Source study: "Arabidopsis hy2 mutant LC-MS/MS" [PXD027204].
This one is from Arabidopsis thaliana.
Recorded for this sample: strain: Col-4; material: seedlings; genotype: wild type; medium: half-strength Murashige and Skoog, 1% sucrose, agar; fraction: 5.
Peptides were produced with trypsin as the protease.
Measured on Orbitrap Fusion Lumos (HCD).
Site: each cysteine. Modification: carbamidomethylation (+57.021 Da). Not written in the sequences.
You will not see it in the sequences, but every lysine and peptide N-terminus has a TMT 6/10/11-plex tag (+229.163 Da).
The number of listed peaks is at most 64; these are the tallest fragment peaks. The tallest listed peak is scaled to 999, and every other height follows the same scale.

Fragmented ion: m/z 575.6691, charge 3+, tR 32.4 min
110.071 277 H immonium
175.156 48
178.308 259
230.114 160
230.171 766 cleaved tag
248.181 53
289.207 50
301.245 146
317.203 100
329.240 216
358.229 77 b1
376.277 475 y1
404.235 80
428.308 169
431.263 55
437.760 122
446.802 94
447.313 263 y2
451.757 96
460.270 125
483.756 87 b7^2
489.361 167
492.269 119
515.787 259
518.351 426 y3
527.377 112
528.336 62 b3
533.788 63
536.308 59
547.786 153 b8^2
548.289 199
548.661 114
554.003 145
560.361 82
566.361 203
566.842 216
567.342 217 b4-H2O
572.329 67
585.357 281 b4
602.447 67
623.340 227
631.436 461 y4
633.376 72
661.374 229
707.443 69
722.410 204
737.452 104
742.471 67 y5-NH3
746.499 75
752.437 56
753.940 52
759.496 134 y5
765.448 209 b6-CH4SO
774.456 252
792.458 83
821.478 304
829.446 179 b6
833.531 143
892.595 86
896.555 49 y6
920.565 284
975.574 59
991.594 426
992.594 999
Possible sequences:
1. QIGGPM(ox)HQLAAK - 0.99
PTMs: oxidation on M6
Calculated mass: 1723.9809 Da
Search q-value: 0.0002
Measured neutral mass: 1723.985 Da
Order not fixed by the main ion series: I2-G3, P5-M6
Likely co-fragmented peptide: SSGSIIK [z=2] - 404.24 is b2 | 489.36 is y2 | 548.29 is b4 | 602.45 is y3 | 661.37 is b5 | 746.50 is y5 | 774.46 is b6 | 833.53 is y6